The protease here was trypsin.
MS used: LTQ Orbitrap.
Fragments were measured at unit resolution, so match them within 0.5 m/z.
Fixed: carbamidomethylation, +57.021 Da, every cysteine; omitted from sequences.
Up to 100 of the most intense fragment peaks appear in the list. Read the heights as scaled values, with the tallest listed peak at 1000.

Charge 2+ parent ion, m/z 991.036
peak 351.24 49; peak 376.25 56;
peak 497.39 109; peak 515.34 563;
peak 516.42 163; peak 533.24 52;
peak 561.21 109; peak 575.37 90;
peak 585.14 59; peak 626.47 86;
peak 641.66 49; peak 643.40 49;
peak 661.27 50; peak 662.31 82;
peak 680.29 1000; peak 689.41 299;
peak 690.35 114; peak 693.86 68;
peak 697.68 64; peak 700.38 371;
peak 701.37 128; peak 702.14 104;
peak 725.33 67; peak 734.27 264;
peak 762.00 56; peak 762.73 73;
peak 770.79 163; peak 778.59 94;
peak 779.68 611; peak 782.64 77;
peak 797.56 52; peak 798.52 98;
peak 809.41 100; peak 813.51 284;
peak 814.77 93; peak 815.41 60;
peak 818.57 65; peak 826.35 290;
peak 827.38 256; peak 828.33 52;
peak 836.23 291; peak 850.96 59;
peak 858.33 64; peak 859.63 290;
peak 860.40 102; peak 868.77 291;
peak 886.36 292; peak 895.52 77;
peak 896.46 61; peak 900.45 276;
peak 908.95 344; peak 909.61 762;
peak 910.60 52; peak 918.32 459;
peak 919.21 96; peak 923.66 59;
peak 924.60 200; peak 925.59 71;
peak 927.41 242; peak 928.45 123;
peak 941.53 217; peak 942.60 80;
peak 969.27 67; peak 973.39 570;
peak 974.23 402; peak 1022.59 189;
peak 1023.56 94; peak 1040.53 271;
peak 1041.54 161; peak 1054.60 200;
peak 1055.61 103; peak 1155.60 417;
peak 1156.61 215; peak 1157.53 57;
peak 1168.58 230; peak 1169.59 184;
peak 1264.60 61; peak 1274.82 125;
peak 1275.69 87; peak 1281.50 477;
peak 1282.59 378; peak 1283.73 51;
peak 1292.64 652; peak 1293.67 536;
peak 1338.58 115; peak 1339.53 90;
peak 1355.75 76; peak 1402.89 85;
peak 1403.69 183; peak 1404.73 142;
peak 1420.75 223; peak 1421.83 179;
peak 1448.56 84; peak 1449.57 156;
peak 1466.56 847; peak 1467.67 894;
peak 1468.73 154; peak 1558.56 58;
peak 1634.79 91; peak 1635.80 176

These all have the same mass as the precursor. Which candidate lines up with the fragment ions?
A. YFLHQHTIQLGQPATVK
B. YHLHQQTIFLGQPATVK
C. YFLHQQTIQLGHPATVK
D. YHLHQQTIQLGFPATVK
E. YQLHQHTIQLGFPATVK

Option: A; peptide: YFLHQHTIQLGQPATVK.

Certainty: 0.99
Peaks accounted for: y5 at 515.34, y6 at 643.40, y7 at 700.38, y8 at 813.51, y9 at 941.53, y10 at 1054.60, y11 at 1155.60, y12 at 1292.64, y13 at 1420.75, y14++ at 779.68, y15++ at 836.23, y16++ at 909.61, b4 at 561.21, b5 at 689.41, b6 at 826.35, b7 at 927.41, b8 at 1040.53, b9 at 1168.58, b10 at 1281.50, b11 at 1338.58, b12 at 1466.56, b14 at 1634.79, b16++ at 918.32, y9-H2O at 923.66, y13-NH3 at 1403.69, b6-NH3 at 809.41, b8-H2O at 1022.59, b10-NH3 at 1264.60, b12-NH3 at 1449.57, a4 at 533.24, a5 at 661.27, a6 at 798.52, y5 13C at 516.42, b5 13C at 690.35, y7 13C at 701.37, b7 13C at 928.45, y9 13C at 942.60, b8-H2O 13C at 1023.56, b8 13C at 1041.54, y10 13C at 1055.61, y11 13C at 1156.61, b9 13C at 1169.59, b10 13C at 1282.59, y12 13C at 1293.67, b11 13C at 1339.53, y13-NH3 13C at 1404.73, y13 13C at 1421.83, b12 13C at 1467.67